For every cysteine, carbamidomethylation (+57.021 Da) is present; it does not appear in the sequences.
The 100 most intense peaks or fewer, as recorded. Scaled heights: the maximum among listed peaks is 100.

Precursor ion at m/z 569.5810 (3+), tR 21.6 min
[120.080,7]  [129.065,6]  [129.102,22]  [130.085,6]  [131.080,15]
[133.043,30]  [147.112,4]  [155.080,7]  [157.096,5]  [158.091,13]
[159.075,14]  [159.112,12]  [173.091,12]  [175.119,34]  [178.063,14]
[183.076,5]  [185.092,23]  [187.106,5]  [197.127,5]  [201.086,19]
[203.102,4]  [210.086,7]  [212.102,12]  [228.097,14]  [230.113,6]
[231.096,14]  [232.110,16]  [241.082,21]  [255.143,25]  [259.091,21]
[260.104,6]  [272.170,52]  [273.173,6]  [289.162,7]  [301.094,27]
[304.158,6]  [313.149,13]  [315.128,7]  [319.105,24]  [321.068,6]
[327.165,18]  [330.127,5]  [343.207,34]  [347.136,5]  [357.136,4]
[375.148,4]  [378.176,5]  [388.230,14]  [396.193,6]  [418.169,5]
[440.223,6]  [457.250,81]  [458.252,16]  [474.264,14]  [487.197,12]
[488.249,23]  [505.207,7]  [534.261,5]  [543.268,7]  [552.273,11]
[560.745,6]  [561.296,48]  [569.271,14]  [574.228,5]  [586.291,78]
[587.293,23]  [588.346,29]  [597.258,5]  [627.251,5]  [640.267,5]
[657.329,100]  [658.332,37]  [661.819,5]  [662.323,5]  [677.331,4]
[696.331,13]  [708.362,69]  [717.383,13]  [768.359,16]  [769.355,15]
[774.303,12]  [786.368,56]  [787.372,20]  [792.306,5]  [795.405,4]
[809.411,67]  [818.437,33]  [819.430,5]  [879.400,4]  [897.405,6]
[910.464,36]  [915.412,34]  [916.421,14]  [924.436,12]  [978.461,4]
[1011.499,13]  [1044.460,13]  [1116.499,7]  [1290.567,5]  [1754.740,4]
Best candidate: GTCVSSAEEEAENAPR, 99%
PTMs: only the fixed ones | Error: -0.1 ppm | Intensity explained: 59% | Bonds covered: 13 of 15 | Protein: Ephrin type-A receptor 7 (EPHA7, Q15375) | Protein positions: 232-247 | Organism: Homo sapiens | Residues the ladder does not order: G1-T2, S6-A7
Labelled peaks:
- y_1, 175.119
- y_2, 272.170
- y_3, 343.207
- y_4, 457.250
- y_5, 586.291
- y_6, 657.329
- y_7, 786.368
- y_8, 915.412
- y_9, 1044.460
- b_2, 159.075
- b_3, 319.105
- b_4, 418.169
- b_5, 505.207
- b_8, 792.306
- y_1-17, 158.091
- y_2-17, 255.143
- y_4-17, 440.223
- y_7-18, 768.359
- y_8-18, 897.405
- b_3-18, 301.094
- b_5-18, 487.197
- b_6-18, 574.228
- b_8-18, 774.303
- a_2, 131.080
- VS-28 internal, 159.112
- AE-28 internal, 173.091
- AE-18 internal, 183.076
- VS internal, 187.106
- AE internal, 201.086
- EE-28 internal, 231.096
- CV-28 internal, 232.110
- EE-18 internal, 241.082
- EE internal, 259.091
- CV internal, 260.104
- AEN internal, 315.128
- AEE internal, 330.127
- CVS internal, 347.136
- SSAE internal, 375.148
- Imm-C(cam), 133.043
- y_2 M+1, 273.173
- y_4 M+1, 458.252
- y_5 M+1, 587.293
- y_6 M+1, 658.332
- y_7-18 M+1, 769.355
- y_7 M+1, 787.372
- y_8 M+1, 916.421

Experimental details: Organism(s): Homo sapiens. Recorded for this sample: material: urine; time: within 72 hours of birth; extract: MStern Blotting tryptic digest. The protein sample was treated with trypsin for digestion. Peptides were fragmented with HCD and the spectra were recorded on Q Exactive.